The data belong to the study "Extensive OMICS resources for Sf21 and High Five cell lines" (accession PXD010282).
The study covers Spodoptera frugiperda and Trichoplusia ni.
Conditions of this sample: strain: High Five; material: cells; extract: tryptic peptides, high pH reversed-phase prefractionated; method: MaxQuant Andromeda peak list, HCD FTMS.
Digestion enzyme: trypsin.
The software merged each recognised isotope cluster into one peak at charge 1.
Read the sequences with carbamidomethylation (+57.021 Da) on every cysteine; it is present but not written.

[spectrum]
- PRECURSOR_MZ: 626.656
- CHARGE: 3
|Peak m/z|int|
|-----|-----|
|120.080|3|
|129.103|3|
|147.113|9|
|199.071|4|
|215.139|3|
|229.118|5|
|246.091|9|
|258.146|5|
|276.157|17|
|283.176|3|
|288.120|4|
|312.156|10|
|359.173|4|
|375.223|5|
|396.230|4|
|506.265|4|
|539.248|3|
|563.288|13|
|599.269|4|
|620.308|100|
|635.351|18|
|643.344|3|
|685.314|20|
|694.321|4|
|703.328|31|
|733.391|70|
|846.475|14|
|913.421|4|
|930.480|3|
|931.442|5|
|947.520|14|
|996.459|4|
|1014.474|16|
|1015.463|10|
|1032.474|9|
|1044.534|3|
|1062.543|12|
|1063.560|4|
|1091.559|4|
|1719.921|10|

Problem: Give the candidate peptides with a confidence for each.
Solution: QSVTTGEIDTLLGGMVEK
Conf.: confident
Next best: -

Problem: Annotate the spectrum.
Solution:
129.103: y1-H2O
147.113: y1
199.071: b2-NH3
215.139: int TL
229.118: int ID
246.091: int GGM
258.146: y2-H2O
276.157: y2
288.120: int TGE
359.173: int LGGM
375.223: y3
506.265: y4
563.288: y5
620.308: y6
685.314: b7-H2O
703.328: b7
733.391: y7
846.475: y8
913.421: b9-H2O
930.480: y9-NH3
931.442: b9
947.520: y9
1014.474: b10-H2O
1015.463: b10-NH3
1032.474: b10
1044.534: y10-H2O
1062.543: y10

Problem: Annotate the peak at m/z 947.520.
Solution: The m/z 947.520 peak is y9, meaning the last 9 residues (TLLGGMVEK), charge 1+.

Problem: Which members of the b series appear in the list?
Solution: b7, b9 and b10.

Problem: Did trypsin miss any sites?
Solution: No missed cleavages.

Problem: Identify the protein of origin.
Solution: E3 ubiquitin-protein transferase MAEA (LOC113507212, A0A7E5WZK1, Trichoplusia ni), residues 51 to 68.